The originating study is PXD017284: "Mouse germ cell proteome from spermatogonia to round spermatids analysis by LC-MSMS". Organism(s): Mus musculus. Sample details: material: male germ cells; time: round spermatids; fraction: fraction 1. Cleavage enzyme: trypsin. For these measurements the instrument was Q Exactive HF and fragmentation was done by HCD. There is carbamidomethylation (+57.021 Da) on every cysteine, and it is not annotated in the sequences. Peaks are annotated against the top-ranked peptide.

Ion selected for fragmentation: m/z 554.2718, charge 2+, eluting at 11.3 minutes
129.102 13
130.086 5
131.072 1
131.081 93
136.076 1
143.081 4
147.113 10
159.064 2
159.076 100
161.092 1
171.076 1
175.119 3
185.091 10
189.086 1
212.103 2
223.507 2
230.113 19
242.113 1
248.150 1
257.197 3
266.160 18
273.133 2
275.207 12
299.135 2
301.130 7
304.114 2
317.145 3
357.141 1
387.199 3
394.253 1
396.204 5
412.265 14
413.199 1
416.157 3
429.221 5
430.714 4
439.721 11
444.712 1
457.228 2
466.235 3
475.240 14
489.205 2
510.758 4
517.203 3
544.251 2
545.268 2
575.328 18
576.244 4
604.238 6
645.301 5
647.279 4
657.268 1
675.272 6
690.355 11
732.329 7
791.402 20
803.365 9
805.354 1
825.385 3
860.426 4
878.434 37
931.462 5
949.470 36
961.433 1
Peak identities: 147.11: y1 | 275.21: y2 | 412.27: y3 | 575.33: y4 | 690.36: y5 | 791.40: y6 | 396.20: y6²⁺ | 878.43: y7 | 439.72: y7²⁺ | 949.47: y8 | 475.24: y8²⁺ | 510.76: y9²⁺ | 159.08: b2 | 230.11: b3 | 317.15: b4 | 961.43: b9 | 129.10: y1-H2O | 130.09: y1-NH3 | 257.20: y2-H2O | 394.25: y3-H2O | 387.20: y6-H2O²⁺ | 860.43: y7-H2O | 430.71: y7-H2O²⁺ | 931.46: y8-H2O | 466.24: y8-H2O²⁺ | 212.10: b3-H2O | 299.14: b4-H2O | 131.08: a2 | 545.27: parent-H2O²⁺ | 143.08: internal AA | 161.09: internal ST-CO | 171.08: internal ST-H2O | 189.09: internal ST | 266.16: internal HK | 273.13: internal YH-CO | 301.13: internal YH | 304.11: internal STD | 416.16: internal DYH | 429.22: internal YHK | 517.20: internal TDYH | 544.25: internal DYHK | 136.08: imm Y
Rank 1: SAASTDYHKK
Est. probability: 99%
Modified residues: none | Molecular formula: C47H74N14O17 | Monoisotopic mass: 1106.5356 Da | Cleavages seen: 9 of 9 | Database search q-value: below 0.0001 | Protein's organism: Mus musculus | Observed mass: 1106.529 Da | Residues whose order the peaks leave open: none